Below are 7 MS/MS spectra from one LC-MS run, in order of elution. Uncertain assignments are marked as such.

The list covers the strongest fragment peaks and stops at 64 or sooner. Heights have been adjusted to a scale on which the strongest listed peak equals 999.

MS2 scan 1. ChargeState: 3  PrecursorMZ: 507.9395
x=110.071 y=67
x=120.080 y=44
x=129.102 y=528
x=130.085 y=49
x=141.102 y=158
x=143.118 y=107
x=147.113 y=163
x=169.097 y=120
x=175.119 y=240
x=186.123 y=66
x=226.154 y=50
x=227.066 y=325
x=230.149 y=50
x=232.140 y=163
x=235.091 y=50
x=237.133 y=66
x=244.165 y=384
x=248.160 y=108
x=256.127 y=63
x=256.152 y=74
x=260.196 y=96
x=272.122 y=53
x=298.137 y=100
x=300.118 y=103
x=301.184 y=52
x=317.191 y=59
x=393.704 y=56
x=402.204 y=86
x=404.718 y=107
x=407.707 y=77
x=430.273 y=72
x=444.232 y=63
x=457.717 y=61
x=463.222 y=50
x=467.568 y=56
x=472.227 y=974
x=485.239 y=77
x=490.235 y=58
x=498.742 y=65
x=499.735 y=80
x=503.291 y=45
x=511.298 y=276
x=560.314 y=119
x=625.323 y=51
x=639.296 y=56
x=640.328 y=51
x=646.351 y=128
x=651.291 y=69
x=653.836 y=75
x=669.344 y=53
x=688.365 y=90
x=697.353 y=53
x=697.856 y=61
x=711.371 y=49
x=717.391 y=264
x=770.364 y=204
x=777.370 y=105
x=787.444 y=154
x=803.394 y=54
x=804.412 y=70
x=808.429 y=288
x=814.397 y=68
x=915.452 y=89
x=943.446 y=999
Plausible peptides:
1. K[Carbamidomethyl]SPDTKPAEPAAPR	0.10
2. KSPD[Carbamidomethyl]TKPAEPAAPR	0.10
3. KSPDTK[Carbamidomethyl]PAEPAAPR	0.10
4. [Carbamidomethyl]-KSPDTKPAEPAAPR	0.05
5. none of these	0.65
Localization is not certain.
Fragment matches (top candidate): 175.119 -> y1, 511.298 -> y5, 256.152 -> y5++, 711.371 -> y7, 808.429 -> y8, 404.718 -> y8++, 625.323 -> y12++, 485.239 -> b4, 256.127 -> b2-NH3, 697.353 -> b6-NH3

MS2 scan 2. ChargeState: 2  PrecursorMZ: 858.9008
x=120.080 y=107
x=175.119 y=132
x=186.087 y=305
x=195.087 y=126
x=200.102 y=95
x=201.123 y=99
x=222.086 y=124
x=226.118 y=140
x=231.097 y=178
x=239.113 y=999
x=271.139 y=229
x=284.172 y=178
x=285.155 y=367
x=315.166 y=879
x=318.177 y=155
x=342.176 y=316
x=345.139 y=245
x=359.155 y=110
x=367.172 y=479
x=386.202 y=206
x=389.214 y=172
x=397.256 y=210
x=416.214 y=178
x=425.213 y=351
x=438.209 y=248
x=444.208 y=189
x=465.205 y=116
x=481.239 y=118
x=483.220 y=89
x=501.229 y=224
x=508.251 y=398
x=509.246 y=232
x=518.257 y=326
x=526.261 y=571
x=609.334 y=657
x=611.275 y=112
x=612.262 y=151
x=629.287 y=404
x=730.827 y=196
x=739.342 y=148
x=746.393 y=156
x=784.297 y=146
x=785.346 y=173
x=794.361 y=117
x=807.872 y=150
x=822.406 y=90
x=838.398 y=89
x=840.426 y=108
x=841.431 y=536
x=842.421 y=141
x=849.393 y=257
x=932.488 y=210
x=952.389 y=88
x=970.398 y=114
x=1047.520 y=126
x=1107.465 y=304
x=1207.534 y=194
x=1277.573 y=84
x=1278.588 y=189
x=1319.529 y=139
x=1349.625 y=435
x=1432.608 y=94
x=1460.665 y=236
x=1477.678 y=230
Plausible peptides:
1. THQAAC[Carbamidomethyl]DSVHPDLHK at M+1	0.99
Fragment matches: 284.172 -> y2, 397.256 -> y3, 609.334 -> y5, 746.393 -> y6, 932.488 -> y8, 1047.520 -> y9, 1207.534 -> y10, 1278.588 -> y11, 1349.625 -> y12, 1477.678 -> y13, 739.342 -> y13++, 807.872 -> y14++, 239.113 -> b2, 367.172 -> b3, 438.209 -> b4, 509.246 -> b5, 784.297 -> b7, 970.398 -> b9, 1107.465 -> b10, 1319.529 -> b12, 1432.608 -> b13, 785.346 -> b14++, 1460.665 -> y13-NH3, 730.827 -> y13-NH3++, 952.389 -> b9-H2O, 849.393 -> precursor-H2O++, 200.102 -> QA internal, 271.139 -> QAA internal

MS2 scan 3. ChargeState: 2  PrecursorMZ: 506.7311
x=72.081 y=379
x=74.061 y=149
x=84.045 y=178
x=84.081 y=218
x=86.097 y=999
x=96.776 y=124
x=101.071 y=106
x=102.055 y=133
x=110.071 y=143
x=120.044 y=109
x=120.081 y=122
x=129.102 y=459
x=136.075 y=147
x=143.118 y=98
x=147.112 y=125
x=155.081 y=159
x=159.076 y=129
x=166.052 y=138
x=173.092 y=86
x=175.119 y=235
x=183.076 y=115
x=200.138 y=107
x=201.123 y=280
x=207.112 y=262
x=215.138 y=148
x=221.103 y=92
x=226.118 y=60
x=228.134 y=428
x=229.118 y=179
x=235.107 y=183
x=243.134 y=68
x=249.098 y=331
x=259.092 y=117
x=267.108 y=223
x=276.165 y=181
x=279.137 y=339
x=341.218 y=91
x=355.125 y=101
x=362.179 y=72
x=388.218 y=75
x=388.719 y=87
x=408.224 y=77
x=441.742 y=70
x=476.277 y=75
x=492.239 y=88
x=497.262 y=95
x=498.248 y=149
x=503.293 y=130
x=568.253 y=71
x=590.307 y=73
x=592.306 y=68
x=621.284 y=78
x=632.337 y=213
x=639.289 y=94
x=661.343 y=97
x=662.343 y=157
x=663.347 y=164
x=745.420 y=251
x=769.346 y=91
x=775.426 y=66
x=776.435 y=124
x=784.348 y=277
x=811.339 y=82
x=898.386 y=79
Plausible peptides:
1. VEYETDTR	0.80
2. none of these	0.20
Fragment matches: 175.119 -> y1, 276.165 -> y2, 492.239 -> y4, 621.284 -> y5, 784.348 -> y6, 229.118 -> b2, 201.123 -> a2, 72.081 -> immonium V, 74.061 -> immonium T, 84.045 -> immonium E-H2O, 102.055 -> immonium E, 136.075 -> immonium Y

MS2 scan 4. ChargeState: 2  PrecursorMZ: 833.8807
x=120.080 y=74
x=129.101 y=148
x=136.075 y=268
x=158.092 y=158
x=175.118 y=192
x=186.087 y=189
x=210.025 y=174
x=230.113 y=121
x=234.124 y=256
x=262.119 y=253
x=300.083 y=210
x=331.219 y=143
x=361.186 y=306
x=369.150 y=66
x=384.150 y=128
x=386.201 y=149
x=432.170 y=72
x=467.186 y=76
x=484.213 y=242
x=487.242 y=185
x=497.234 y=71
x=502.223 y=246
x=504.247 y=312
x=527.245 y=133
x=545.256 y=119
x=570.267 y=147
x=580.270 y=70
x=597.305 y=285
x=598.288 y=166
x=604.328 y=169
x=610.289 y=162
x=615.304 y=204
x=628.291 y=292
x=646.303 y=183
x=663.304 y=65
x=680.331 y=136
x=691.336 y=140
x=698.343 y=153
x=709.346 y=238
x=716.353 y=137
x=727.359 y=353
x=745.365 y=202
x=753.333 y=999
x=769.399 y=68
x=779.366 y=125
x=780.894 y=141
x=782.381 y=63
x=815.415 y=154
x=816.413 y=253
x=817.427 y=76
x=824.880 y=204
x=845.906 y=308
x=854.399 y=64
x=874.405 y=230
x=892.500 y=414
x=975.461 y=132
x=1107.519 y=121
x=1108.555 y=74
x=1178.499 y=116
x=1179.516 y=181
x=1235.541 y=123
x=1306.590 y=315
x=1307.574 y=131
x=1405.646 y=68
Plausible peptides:
1. NFVAEC[Carbamidomethyl]EAGK[Carbamidomethyl]PEMK	0.35
2. none of these	0.65
Fragment matches: 504.247 -> y4, 817.427 -> y7, 1235.541 -> y10, 1306.590 -> y11, 1405.646 -> y12, 262.119 -> b2, 361.186 -> b3, 129.101 -> y1-H2O, 234.124 -> a2, 824.880 -> precursor-H2O++, 120.080 -> immonium F

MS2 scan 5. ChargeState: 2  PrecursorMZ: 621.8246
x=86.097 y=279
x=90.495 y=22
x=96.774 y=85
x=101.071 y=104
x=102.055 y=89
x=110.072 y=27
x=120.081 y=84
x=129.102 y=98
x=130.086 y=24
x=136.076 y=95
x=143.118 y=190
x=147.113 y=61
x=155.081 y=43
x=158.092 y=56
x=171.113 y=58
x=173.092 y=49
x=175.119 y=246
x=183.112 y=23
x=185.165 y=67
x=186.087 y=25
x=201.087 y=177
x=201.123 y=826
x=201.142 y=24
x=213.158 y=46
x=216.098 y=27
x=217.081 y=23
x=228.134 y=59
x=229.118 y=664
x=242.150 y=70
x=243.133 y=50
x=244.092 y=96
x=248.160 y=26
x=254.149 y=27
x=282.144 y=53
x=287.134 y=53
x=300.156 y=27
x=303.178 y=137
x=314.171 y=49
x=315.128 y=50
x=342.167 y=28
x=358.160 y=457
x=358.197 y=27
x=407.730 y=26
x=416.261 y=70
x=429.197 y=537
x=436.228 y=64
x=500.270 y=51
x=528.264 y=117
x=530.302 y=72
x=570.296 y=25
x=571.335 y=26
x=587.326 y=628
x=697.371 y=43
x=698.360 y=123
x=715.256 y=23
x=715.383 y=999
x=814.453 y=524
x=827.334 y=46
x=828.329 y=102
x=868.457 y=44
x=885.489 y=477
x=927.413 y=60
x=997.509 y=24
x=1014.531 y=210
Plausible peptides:
1. DLEAVQGNIQR	0.99
Fragment matches: 175.119 -> y1, 303.178 -> y2, 416.261 -> y3, 530.302 -> y4, 587.326 -> y5, 715.383 -> y6, 358.197 -> y6++, 814.453 -> y7, 407.730 -> y7++, 885.489 -> y8, 1014.531 -> y9, 229.118 -> b2, 358.160 -> b3, 429.197 -> b4, 528.264 -> b5, 158.092 -> y1-NH3, 570.296 -> y5-NH3, 698.360 -> y6-NH3, 868.457 -> y8-NH3, 997.509 -> y9-NH3, 201.123 -> a2, 500.270 -> a5, 143.118 -> AV-CO internal, 171.113 -> AV internal, 173.092 -> EA-CO internal, 186.087 -> QG internal, 201.087 -> EA internal, 228.134 -> VQ internal, 242.150 -> IQ internal, 243.133 -> LE internal, 282.144 -> EAV-H2O internal, 300.156 -> EAV internal, 314.171 -> LEA internal, 86.097 -> immonium L/I, 101.071 -> immonium Q, 102.055 -> immonium E

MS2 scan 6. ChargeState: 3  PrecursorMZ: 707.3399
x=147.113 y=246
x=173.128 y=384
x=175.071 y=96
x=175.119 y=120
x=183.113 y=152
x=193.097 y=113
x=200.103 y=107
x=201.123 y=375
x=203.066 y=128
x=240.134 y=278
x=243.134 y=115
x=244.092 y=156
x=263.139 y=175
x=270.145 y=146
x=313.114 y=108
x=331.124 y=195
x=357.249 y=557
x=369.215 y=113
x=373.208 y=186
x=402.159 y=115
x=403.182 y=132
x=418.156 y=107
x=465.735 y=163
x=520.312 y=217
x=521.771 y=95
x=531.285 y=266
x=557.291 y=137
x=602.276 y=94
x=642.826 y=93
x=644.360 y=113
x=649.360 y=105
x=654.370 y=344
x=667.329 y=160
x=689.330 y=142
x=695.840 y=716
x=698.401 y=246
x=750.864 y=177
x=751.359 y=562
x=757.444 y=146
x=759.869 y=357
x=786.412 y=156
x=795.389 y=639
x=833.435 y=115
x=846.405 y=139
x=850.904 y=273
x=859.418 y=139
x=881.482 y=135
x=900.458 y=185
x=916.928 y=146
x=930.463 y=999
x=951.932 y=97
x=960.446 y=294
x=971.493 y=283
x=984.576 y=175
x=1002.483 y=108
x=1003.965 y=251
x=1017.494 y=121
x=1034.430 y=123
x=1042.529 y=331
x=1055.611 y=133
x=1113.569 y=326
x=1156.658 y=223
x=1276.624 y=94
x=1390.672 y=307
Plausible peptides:
1. LSSDQAQGGYAAANHEYPLK	0.99
Fragment matches: 147.113 -> y1, 357.249 -> y3, 520.312 -> y4, 649.360 -> y5, 786.412 -> y6, 900.458 -> y7, 971.493 -> y8, 1042.529 -> y9, 521.771 -> y9++, 1113.569 -> y10, 557.291 -> y10++, 1276.624 -> y11, 667.329 -> y12++, 1390.672 -> y13, 695.840 -> y13++, 759.869 -> y14++, 795.389 -> y15++, 859.418 -> y16++, 916.928 -> y17++, 960.446 -> y18++, 1003.965 -> y19++, 201.123 -> b2, 403.182 -> b4, 602.276 -> b6, 750.864 -> y14-H2O++, 751.359 -> y14-NH3++, 850.904 -> y16-NH3++, 951.932 -> y18-NH3++, 183.113 -> b2-H2O, 270.145 -> b3-H2O, 173.128 -> a2, 175.071 -> SS internal, 200.103 -> QA internal, 203.066 -> SD internal, 244.092 -> DQ internal, 313.114 -> SDQ-H2O internal, 331.124 -> SDQ internal, 402.159 -> SDQA internal, 418.156 -> SSDQ internal

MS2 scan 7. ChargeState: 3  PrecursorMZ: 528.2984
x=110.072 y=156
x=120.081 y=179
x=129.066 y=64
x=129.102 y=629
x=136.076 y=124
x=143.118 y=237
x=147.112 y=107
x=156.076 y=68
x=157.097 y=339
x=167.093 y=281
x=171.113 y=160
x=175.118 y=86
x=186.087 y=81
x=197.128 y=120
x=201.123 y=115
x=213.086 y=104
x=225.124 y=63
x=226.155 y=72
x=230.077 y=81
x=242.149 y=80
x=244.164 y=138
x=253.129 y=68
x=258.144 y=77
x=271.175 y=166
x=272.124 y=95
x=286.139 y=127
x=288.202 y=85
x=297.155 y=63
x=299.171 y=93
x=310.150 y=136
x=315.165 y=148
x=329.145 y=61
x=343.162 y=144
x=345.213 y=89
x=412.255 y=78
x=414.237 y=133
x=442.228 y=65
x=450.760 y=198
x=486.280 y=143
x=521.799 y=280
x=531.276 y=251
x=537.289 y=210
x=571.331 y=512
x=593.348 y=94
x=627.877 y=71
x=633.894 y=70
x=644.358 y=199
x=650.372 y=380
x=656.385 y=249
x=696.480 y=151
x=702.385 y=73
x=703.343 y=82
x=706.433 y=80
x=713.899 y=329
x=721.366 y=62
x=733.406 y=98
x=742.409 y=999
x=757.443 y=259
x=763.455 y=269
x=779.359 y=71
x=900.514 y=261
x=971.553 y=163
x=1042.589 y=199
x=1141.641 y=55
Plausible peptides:
1. VGDGLVAAHIIAGPHR	0.75
2. none of these	0.25
Fragment matches: 175.118 -> y1, 537.289 -> y5, 650.372 -> y6, 763.455 -> y7, 900.514 -> y8, 450.760 -> y8++, 971.553 -> y9, 486.280 -> y9++, 1042.589 -> y10, 521.799 -> y10++, 571.331 -> y11++, 627.877 -> y12++, 656.385 -> y13++, 713.899 -> y14++, 742.409 -> y15++, 157.097 -> b2, 272.124 -> b3, 329.145 -> b4, 442.228 -> b5, 733.406 -> y15-H2O++, 129.102 -> a2, 414.237 -> a5, 129.066 -> AG internal, 143.118 -> GL-CO internal, 171.113 -> GL internal, 230.077 -> GDG internal, 242.149 -> VAA internal, 286.139 -> DGL internal, 343.162 -> GDGL internal, 110.072 -> immonium H

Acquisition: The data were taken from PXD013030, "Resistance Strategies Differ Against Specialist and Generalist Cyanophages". Recorded for this sample: organism: Synechococcus; treatment: cyanophage infection. Cleaved with trypsin. The instrument in this experiment was Q Exactive; ions were fragmented by HCD.